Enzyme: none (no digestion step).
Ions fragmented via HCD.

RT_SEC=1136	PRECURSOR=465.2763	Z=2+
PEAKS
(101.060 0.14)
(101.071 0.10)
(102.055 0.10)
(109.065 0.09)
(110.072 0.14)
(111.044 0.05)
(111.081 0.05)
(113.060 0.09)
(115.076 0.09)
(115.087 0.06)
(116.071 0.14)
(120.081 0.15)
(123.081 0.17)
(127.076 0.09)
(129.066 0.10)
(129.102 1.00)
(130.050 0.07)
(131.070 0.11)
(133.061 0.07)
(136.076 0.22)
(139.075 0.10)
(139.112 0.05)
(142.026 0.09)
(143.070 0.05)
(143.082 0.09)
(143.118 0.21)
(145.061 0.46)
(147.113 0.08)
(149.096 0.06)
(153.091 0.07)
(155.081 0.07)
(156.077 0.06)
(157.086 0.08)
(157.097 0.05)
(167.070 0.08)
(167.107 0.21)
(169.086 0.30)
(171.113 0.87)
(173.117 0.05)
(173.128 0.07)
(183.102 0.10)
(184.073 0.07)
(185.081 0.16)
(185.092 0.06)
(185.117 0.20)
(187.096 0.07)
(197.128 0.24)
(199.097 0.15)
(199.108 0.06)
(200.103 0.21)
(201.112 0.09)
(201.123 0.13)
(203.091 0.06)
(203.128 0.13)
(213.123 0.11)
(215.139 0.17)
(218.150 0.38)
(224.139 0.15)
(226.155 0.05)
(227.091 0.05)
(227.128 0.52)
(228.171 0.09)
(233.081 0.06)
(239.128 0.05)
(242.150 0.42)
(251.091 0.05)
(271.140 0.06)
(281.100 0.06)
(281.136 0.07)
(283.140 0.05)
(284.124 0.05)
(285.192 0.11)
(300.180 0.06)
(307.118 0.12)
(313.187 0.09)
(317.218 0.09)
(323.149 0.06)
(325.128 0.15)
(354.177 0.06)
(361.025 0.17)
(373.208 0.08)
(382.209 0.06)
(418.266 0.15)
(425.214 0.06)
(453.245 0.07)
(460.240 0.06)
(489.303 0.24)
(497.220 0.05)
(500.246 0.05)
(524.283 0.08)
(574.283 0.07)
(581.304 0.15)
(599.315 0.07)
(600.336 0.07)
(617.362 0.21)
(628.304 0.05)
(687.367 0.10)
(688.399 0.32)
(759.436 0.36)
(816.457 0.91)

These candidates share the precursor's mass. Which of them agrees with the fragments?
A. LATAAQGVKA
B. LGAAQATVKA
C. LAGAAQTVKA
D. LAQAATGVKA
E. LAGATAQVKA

The answer is B. Matched b and y ions: 4 for A, 11 for B, 9 for C, 6 for D and 8 for E.

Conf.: 0.99
Fragment ions:
mz,ion
101.071,Q immonium
143.118,a2
171.113,b2
200.103,int. GAA
201.123,y2-17
218.150,y2
224.139,b3-18
242.150,b3
271.140,int. AAQ
285.192,a4
300.180,y6-18^2
313.187,b4
317.218,y3
418.266,y4
489.303,y5
600.336,y6-17
617.362,y6
688.399,y7
759.436,y8
816.457,y9